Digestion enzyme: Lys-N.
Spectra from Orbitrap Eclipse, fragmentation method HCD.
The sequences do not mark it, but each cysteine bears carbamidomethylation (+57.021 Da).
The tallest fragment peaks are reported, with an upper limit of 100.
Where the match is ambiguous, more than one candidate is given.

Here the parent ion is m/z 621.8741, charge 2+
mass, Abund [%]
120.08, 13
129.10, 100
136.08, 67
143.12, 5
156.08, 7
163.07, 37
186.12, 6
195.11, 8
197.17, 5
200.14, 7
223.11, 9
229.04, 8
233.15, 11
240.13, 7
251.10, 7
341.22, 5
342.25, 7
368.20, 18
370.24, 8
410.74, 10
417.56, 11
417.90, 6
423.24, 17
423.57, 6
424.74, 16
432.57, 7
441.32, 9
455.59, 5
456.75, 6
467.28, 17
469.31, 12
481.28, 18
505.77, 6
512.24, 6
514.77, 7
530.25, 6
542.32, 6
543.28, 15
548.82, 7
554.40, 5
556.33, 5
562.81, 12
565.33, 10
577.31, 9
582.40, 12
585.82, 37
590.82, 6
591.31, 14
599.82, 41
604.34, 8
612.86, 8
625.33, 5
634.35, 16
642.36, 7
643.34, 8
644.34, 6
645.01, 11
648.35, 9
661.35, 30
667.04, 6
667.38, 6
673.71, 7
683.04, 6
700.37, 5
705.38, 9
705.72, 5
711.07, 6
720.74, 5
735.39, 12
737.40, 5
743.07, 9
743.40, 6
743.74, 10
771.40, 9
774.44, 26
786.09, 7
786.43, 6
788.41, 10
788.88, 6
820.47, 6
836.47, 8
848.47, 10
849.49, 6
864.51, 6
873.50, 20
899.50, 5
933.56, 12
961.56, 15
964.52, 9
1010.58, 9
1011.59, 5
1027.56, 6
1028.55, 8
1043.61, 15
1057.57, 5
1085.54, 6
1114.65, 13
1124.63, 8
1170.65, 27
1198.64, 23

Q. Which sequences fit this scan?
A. {"KAGLVIGKGGETI": "high, 99%"}

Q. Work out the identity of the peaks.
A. y(2)+ 233.15; y(7)+ 661.35; y(8)+ 774.44; y(9)+ 873.50; y(11)+ 1043.61; y(12)+ 1114.65; b(2)+ 200.14; b(4)+ 370.24; b(5)+ 469.31; b(6)+ 582.40; b(12)++ 556.33; y(7)-H2O+ 643.34; y(12)-H2O++ 548.82; b(3)-NH3+ 240.13; a(4)+ 342.25; a(5)+ 441.32; a(6)+ 554.40
Further peaks fit a co-eluting peptide: KERVEEKEGIPPQQQRLIYSG [z=4] - y(2)+ 163.07; b(6)+ 771.40; y(7)+ 836.47; b(7)+ 899.50; y(8)+ 964.52; b(10)+ 1198.64